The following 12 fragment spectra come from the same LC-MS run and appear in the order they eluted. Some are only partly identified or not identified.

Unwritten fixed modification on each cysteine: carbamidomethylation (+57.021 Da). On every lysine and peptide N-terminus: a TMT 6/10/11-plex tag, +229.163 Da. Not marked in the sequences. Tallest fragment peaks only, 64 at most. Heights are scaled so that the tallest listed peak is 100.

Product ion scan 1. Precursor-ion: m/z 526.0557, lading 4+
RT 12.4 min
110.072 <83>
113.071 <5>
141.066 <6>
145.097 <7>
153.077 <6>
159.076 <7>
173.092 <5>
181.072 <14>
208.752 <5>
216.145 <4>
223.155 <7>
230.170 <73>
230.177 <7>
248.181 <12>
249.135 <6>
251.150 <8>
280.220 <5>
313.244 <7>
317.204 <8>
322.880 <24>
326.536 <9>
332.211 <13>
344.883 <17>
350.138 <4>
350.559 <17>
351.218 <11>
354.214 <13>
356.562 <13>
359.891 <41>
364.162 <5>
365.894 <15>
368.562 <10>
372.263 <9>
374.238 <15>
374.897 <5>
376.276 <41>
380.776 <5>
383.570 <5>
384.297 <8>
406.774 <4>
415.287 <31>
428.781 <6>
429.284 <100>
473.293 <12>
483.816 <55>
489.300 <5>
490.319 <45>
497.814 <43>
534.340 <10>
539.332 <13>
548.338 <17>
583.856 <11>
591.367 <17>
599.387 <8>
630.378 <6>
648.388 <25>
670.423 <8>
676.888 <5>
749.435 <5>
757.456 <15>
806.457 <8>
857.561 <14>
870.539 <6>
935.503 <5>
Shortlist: {"KVGNHTAEGTGTNK": "99%"}
Precursor mass error: +1.9 ppm | Observed mass: 2100.194 Da | Termini: one end was not made by the enzyme
Peak identities: Imm-H (110.07), int(GT-H2O) (141.07), int(TA-CO) (145.10), int(GT) (159.08), int(TA) (173.09), whole tag (230.17), b5+++ (332.21), b6+++ (365.89), b3++ (372.26), y1 (376.28), b4++ (429.28), y2-NH3 (473.29), b5-NH3++ (489.30), y2 (490.32), b5++ (497.81), b6-H2O++ (539.33), b6++ (548.34), b7++ (583.86), y3 (591.37), y4-H2O (630.38), y4 (648.39), b9++ (676.89), y5 (749.44), y6 (806.46), b4 (857.56), y7 (935.50)

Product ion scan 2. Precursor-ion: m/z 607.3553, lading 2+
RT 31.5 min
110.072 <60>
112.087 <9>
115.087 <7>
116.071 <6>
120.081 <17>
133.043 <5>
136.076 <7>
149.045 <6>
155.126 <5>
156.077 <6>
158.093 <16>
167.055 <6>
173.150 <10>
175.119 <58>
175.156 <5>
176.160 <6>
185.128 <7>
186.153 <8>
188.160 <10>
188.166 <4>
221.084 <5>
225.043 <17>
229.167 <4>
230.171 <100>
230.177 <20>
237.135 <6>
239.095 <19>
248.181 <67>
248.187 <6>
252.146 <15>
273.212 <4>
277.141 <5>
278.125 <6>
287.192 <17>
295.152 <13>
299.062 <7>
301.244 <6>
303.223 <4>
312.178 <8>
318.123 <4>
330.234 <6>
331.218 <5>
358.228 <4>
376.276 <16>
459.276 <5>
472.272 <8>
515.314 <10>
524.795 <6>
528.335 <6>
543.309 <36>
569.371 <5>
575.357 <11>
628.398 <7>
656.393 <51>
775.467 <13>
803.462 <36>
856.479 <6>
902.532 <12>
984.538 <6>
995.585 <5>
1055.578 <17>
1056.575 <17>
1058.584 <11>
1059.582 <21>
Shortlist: {"GAGGALFVHR": "99%"}
Precursor mass error: +2.5 ppm | Observed mass: 1212.696 Da | Termini: one end was not made by the enzyme
Peak identities: Imm-H (110.07), Imm-R-NH3 (112.09), Imm-F (120.08), y1-NH3 (158.09), y1 (175.12), whole tag (230.17), b1 (287.19), y2-NH3 (295.15), y2 (312.18), a2 (330.23), b2 (358.23), b4 (472.27), a5 (515.31), b5 (543.31), a6 (628.40), b6 (656.39), a7 (775.47), b7 (803.46), y8 (856.48), b8 (902.53)

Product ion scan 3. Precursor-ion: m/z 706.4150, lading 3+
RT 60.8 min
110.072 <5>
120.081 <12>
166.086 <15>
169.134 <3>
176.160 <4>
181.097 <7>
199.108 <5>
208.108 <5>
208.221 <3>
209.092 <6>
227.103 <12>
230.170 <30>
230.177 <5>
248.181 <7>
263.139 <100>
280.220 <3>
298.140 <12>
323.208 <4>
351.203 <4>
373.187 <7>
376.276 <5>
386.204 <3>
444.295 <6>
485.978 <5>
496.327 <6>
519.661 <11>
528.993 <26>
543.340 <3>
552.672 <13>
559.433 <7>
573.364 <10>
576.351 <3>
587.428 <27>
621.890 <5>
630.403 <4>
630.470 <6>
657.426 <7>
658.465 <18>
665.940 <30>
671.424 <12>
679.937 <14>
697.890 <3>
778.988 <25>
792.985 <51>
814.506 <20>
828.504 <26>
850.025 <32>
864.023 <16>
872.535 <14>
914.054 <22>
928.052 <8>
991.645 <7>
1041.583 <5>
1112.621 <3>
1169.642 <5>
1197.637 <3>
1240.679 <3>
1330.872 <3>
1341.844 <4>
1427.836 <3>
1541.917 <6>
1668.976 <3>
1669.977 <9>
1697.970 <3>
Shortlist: {"KAPPRPGPVPEAAQPF": "99%"}
Precursor mass error: +1.5 ppm | Observed mass: 2116.223 Da | Termini: one end was not made by the enzyme
Peak identities: Imm-F (120.08), y1 (166.09), int(PE-CO) (199.11), int(PE-H2O) (209.09), int(PE) (227.10), whole tag (230.17), y2 (263.14), int(PEA) (298.14), int(PGPV) (351.20), y3-H2O (373.19), b5-NH3++ (496.33), a1 (559.43), b7-NH3++ (573.36), b1 (587.43), b8-NH3++ (621.89), b8++ (630.40), a2 (630.47), b2 (658.47), b9-NH3++ (671.42), b9++ (679.94), b11++ (792.99), b12++ (828.50), b13++ (864.02), b14++ (928.05), b5-NH3 (991.65), b9-NH3 (1341.84)

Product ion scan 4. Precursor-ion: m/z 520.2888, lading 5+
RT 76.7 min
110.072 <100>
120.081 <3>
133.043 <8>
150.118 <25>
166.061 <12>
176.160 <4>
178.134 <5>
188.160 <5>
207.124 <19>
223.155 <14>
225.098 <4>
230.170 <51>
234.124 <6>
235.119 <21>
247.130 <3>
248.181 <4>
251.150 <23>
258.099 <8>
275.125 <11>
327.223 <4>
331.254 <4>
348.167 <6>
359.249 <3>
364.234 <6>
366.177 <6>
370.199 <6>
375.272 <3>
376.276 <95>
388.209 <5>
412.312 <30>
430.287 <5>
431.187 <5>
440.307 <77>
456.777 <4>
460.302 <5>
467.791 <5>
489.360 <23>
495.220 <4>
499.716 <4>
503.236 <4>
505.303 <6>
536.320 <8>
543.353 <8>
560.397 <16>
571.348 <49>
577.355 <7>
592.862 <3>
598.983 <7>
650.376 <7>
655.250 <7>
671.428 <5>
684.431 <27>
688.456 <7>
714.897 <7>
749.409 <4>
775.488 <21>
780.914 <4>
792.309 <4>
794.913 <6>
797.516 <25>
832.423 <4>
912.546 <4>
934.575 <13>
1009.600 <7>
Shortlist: {"PLMIIHHLDECPHSQALK": "99%"}
Precursor mass error: +2.0 ppm | Observed mass: 2596.408 Da
Peak identities: Imm-H (110.07), Imm-C(cam) (133.04), int(PH-CO) (207.12), int(IH-CO) (223.16), int(HS) (225.10), whole tag (230.17), int(PH) (235.12), int(HH-CO) (247.13), int(IH) (251.15), int(HH) (275.13), b1 (327.22), y1-NH3 (359.25), int(IIH) (364.23), int(HLD) (366.18), y1 (376.28), int(IHH) (388.21), a2 (412.31), b2 (440.31), y6++ (456.78), b6++ (467.79), y2 (489.36), int(HLDE) (495.22), int(HHLD) (503.24), y7++ (505.30), b7++ (536.32), a3 (543.35), y3 (560.40), b3 (571.35), b8++ (592.86), b9++ (650.38), y4-NH3 (671.43), b4 (684.43), y4 (688.46), b10++ (714.90), y5 (775.49), b11++ (794.91), b5 (797.52), y12++ (832.42), y6 (912.55), b6 (934.58), y7 (1009.60)

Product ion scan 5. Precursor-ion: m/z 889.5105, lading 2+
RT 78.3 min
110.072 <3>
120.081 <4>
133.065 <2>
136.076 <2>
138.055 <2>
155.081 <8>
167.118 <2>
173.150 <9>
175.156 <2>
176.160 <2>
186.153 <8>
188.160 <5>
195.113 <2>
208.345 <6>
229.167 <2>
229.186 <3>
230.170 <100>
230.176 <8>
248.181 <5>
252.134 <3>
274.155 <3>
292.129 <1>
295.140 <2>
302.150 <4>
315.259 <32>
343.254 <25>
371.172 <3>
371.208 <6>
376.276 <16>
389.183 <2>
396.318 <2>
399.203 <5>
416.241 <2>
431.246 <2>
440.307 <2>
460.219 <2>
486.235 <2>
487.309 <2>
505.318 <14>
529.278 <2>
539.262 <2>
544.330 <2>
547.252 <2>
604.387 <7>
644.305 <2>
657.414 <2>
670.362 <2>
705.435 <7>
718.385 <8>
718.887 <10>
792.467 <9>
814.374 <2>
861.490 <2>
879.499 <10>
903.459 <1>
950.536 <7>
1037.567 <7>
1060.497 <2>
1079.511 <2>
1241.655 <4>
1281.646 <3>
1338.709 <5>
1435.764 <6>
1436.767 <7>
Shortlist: {"LPPGFSASSTVEK": "99%"}
Precursor mass error: +2.1 ppm | Observed mass: 1777.006 Da
Peak identities: Imm-F (120.08), int(PG) (155.08), int(PP-CO) (167.12), int(PP) (195.11), whole tag (230.17), int(PPG) (252.13), int(GFS) (292.13), int(PGF) (302.15), a1 (315.26), b1 (343.25), y1 (376.28), int(PGFS) (389.18), int(PPGF) (399.20), y6-H2O++ (431.25), b2 (440.31), int(PGFSA) (460.22), int(PPGFS) (486.24), y2-H2O (487.31), y2 (505.32), int(PGFSAS) (547.25), y3 (604.39), y4 (705.44), y12++ (718.39), y12++ 13C (718.89), y5 (792.47), y6-H2O (861.49), y6 (879.50), y7 (950.54), y8 (1037.57), y10 (1241.66), y11 (1338.71), y12 (1435.76), y12 13C (1436.77)

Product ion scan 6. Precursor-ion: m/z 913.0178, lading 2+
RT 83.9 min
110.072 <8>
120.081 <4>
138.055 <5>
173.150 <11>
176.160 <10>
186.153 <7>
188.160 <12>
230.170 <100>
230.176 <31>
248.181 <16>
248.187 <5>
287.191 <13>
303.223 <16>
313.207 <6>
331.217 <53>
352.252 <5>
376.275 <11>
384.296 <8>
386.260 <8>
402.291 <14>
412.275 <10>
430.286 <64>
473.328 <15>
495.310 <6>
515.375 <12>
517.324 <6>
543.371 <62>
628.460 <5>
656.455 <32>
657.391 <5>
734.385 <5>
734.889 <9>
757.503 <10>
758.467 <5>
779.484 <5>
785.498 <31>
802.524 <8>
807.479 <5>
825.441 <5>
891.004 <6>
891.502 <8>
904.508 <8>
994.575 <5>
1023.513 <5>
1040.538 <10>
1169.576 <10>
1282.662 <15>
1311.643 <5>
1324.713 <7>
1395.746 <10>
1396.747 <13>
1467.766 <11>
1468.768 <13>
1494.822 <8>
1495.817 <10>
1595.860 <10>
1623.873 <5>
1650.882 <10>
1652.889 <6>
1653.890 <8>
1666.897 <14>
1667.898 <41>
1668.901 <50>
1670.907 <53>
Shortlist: no reliable match
Observed mass: 1824.021 Da

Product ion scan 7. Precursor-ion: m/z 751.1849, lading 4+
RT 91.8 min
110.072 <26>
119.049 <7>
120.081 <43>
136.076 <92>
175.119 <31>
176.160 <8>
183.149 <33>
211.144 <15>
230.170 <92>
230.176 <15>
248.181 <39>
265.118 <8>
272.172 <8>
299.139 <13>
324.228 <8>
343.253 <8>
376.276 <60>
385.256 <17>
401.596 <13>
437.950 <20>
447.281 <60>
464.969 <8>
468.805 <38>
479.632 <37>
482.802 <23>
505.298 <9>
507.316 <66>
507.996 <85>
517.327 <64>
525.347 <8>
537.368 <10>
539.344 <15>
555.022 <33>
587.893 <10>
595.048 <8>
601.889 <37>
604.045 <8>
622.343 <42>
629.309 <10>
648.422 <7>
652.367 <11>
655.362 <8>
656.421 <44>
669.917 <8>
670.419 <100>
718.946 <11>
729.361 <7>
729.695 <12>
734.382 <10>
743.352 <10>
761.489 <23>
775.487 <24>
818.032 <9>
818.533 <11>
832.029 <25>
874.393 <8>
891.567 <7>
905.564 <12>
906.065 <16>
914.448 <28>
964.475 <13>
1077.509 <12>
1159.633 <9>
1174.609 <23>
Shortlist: {"KKEEHPILFLYYEDMK selected as M+2": "99%"}
Observed mass: 3000.710 Da (M+2 peak)
Peak identities: Imm-H (110.07), Imm-F (120.08), Imm-Y (136.08), int(PI-CO) (183.15), int(PI) (211.14), whole tag (230.17), int(PIL) (324.23), y1 (376.28), b4+++ (401.60), b5+++ (447.28), b6+++ (479.63), y2 (507.32), b7+++ (517.33), b3++ (537.37), b8+++ (555.02), b4++ (601.89), b9+++ (604.05), y3 (622.34), b5++ (670.42), b6++ (718.95), b7++ (775.49), b8++ (832.03), b9++ (905.56), b9++ 13C (906.07), y5 (914.45), y6 (1077.51)

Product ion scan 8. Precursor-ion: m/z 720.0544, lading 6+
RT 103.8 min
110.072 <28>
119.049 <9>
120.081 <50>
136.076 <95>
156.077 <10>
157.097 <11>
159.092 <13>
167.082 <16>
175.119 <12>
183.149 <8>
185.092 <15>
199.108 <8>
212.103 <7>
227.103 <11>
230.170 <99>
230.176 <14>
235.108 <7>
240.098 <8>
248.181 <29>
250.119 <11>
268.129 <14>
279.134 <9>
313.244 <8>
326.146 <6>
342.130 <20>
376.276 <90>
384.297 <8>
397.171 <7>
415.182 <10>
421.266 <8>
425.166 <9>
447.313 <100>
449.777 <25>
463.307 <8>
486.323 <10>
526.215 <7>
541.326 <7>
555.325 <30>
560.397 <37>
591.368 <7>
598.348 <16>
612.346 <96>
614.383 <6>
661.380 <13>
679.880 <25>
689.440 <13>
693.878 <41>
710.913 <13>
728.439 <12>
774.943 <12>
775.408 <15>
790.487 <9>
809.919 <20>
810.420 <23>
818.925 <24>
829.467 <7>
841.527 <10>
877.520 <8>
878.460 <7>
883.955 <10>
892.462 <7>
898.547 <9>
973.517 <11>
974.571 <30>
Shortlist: {"RGWVLGPNNYYSFASQQQKPEDTTIPSTELAK selected as M+2": "95%"}
Observed mass: 4314.283 Da (M+2 peak)
Peak identities: Imm-F (120.08), Imm-Y (136.08), int(PS-CO) (157.10), Imm-W (159.09), int(PS-H2O) (167.08), int(PS) (185.09), int(PE-CO) (199.11), int(PN) (212.10), int(PE) (227.10), whole tag (230.17), int(SF) (235.11), int(PNN) (326.15), int(PED) (342.13), y1 (376.28), int(PSTE) (415.18), b5++ (421.27), y2 (447.31), b6++ (449.78), int(QK) (486.32), b8++ (555.33), y3 (560.40), b9++ (612.35), int(QQK) (614.38), y4 (689.44), b10++ (693.88), b4 (728.44), b11++ (775.41), y5 (790.49), b12-H2O++ (809.92), b12-NH3++ (810.42), b12++ (818.93), b5 (841.53), y6 (877.52), b13++ (892.46), b6 (898.55), y7 (974.57)

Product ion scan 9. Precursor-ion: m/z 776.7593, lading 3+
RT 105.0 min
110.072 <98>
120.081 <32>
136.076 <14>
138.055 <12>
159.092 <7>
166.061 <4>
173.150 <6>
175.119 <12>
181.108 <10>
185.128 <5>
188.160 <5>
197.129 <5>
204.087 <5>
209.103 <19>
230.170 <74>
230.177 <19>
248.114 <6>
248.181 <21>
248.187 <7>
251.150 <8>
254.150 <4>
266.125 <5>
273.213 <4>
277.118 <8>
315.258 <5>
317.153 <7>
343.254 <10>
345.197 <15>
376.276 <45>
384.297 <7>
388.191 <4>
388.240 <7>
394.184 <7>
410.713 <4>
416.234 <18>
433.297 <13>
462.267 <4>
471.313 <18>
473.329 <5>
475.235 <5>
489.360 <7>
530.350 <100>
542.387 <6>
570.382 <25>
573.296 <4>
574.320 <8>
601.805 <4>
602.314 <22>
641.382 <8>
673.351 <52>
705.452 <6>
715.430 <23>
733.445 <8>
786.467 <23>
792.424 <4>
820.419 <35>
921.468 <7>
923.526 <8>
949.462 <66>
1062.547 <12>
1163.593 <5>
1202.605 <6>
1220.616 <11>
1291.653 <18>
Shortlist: {"DAWAFEITGAIHAGQPGK selected as M+1": "99%"}
Observed mass: 2327.256 Da (M+1 peak)
Peak identities: Imm-H (110.07), Imm-F (120.08), Imm-W (159.09), int(HA-CO) (181.11), int(AI) (185.13), int(HA) (209.10), whole tag (230.17), int(IH) (251.15), int(HAG) (266.13), int(FE) (277.12), b1 (345.20), y1 (376.28), a2 (388.24), int(HAGQ) (394.18), b2 (416.23), y2 (433.30), y7++ (462.27), y3 (530.35), a3 (574.32), b3 (602.31), y4-NH3 (641.38), b4 (673.35), y5 (715.43), y6 (786.47), a5 (792.42), b5 (820.42), a6 (921.47), y7 (923.53), b6 (949.46), b7 (1062.55), b8 (1163.59), b9-H2O (1202.61), b9 (1220.62), b10 (1291.65)

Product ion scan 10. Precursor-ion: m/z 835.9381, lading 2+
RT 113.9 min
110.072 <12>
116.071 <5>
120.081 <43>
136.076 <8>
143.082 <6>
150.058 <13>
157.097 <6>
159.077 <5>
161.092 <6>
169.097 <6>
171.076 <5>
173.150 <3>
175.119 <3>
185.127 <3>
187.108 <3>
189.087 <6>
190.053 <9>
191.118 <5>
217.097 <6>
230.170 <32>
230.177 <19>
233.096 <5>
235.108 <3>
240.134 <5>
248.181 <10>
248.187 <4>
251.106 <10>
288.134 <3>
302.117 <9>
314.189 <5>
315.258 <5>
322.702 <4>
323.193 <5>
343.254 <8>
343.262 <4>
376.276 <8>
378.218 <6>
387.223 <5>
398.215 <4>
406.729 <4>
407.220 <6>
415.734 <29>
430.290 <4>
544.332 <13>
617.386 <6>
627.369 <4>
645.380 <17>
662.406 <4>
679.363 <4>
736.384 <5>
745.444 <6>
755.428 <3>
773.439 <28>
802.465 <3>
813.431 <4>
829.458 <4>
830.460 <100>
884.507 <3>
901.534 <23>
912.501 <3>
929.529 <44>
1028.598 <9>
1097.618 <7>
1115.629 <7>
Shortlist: {"LSNTQGVVSAFSTM": "99%"}
Precursor mass error: +4.1 ppm | Observed mass: 1669.862 Da | Termini: one end was not made by the enzyme
Peak identities: Imm-F (120.08), y1 (150.06), int(GV) (157.10), int(SA) (159.08), int(ST-CO) (161.09), int(VS-H2O) (169.10), int(ST-H2O) (171.08), int(VS) (187.11), int(ST) (189.09), int(FS-H2O) (217.10), whole tag (230.17), y2-H2O (233.10), int(FS) (235.11), y2 (251.11), a1 (315.26), b1 (343.25), b2 (430.29), b3 (544.33), a4 (617.39), b4-H2O (627.37), b4 (645.38), a5 (745.44), b5-H2O (755.43), b5 (773.44), a6 (802.47), b6-NH3 (813.43), b6 (830.46), a7 (901.53), b7-NH3 (912.50), b7 (929.53), b8 (1028.60), b9-H2O (1097.62), b9 (1115.63)

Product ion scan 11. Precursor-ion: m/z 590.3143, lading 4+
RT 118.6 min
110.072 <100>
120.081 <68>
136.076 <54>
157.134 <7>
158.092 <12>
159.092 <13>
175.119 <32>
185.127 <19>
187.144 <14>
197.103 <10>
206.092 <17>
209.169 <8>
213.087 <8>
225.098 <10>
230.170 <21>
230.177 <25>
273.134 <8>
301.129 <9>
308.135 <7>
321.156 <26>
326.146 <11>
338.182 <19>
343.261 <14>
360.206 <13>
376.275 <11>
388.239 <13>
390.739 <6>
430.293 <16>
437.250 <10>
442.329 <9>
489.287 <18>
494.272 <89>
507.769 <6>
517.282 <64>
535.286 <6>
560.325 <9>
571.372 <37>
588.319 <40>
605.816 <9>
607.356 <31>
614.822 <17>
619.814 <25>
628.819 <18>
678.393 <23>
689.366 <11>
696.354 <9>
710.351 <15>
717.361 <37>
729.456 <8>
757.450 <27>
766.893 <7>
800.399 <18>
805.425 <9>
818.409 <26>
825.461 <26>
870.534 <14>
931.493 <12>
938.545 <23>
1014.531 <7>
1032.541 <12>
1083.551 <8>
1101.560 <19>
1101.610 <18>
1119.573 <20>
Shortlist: {"TGEAETITSHYLFALGVYR selected as M+1": "99%"}
Observed mass: 2357.228 Da (M+1 peak)
Peak identities: Imm-H (110.07), Imm-F (120.08), Imm-Y (136.08), int(AL-CO) (157.13), y1-NH3 (158.09), y1 (175.12), int(AL) (185.13), int(SH-CO) (197.10), int(SH) (225.10), whole tag (230.17), int(HY-CO) (273.13), int(HY) (301.13), int(TSH-H2O) (308.14), y2-NH3 (321.16), int(TSH) (326.15), y2 (338.18), b2 (388.24), y3 (437.25), a3 (489.29), y4 (494.27), b3 (517.28), a4 (560.33), b4 (588.32), y5 (607.36), b10-H2O++ (619.81), b10++ (628.82), y6 (678.39), a5 (689.37), b11++ (710.35), b5 (717.36), b12++ (766.89), b6-H2O (800.40), b6 (818.41), y7 (825.46), b7 (931.49), y8 (938.55), b8-H2O (1014.53), b8 (1032.54), b9-H2O (1101.56), y9 (1101.61), b9 (1119.57)

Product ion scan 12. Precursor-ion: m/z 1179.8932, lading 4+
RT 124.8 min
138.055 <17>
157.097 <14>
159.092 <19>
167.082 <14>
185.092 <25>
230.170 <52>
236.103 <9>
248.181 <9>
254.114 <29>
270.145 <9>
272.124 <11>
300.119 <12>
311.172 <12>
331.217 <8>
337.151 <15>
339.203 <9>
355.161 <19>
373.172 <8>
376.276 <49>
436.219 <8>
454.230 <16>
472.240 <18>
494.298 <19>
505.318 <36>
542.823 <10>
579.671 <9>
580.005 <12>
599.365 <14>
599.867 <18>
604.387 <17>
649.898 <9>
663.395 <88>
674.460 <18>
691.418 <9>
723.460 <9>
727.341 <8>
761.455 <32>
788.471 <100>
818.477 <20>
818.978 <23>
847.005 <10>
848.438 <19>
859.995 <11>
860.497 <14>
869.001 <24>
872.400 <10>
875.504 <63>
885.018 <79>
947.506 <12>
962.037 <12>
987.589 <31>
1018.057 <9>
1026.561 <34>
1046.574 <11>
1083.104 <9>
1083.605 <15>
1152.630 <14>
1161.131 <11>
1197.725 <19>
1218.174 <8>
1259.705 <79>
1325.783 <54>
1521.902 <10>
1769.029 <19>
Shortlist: {"SKPSEPIQPVNTWEISSLPSSTVTSETLPSSLSPSVEK selected as M+3": "90%"}
Observed mass: 4715.544 Da (M+3 peak)
Peak identities: int(PS-CO) (157.10), Imm-W (159.09), int(PS-H2O) (167.08), int(PS) (185.09), whole tag (230.17), int(PSS-H2O) (254.11), int(PSS) (272.12), int(PVN) (311.17), int(PIQ) (339.20), int(PSST) (373.17), y1 (376.28), int(PSSTV) (472.24), b5++ (494.30), y2 (505.32), b6++ (542.82), b7++ (599.37), b7++ 13C (599.87), y3 (604.39), b8++ (663.40), b2 (674.46), y4 (691.42), int(PVNTWE) (727.34), b10++ (761.46), y5 (788.47), b11++ (818.48), b11++ 13C (818.98), b12-H2O++ (860.00), b12-H2O++ 13C (860.50), b12++ (869.00), y6 (875.50), b13++ (962.04), b5 (987.59), b14-NH3++ (1018.06), b14++ (1026.56), b15++ (1083.10), b15++ 13C (1083.61), b17-H2O++ (1161.13), b7 (1197.73), b18-NH3++ (1218.17), y10 (1259.71), b8 (1325.78), b10 (1521.90)

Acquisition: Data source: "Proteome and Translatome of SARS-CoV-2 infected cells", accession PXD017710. This sample is of Homo sapiens origin. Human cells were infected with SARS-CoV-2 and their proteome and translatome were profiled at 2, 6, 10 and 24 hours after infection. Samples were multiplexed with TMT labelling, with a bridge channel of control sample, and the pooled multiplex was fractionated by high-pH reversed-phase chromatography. Recorded for this sample: run type: fraction series; material: cells; fraction: 6. Proteins were subjected to digestion with trypsin. Fragment spectra were generated by HCD and measured on Q Exactive HF.